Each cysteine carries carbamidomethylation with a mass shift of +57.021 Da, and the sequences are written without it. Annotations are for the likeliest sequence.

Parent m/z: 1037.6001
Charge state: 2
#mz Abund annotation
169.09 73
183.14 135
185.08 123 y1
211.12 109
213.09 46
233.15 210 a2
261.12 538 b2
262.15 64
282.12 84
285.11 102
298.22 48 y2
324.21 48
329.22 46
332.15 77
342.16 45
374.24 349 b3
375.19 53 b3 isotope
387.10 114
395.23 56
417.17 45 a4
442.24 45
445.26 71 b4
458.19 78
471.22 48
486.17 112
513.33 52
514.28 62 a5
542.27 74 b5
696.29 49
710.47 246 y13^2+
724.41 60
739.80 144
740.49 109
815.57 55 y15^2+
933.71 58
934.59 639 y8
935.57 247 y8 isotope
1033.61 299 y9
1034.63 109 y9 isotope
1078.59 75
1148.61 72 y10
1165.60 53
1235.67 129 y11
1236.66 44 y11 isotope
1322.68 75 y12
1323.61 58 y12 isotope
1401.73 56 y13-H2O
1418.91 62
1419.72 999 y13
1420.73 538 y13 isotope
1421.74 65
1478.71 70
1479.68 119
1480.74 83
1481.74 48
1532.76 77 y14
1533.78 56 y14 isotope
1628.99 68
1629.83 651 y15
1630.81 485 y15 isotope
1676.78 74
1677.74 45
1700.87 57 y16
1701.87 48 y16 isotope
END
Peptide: LFLAPLPSSDVPLGQQLLR[Label:13C(6)15N(4)]
Estimated confidence: secure, 99%
Calculated mass: 2073.1862 Da
Error: -0.3 ppm
Explained intensity: 72%
From protein: Arf-GAP with GTPase, ANK repeat and PH domain-containing protein 3 (AGAP3, Q96P47)
Taxon: Homo sapiens

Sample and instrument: Sampled organism(s): Homo sapiens. Instrument used: Orbitrap Fusion. Fragment tolerance: 0.5 m/z.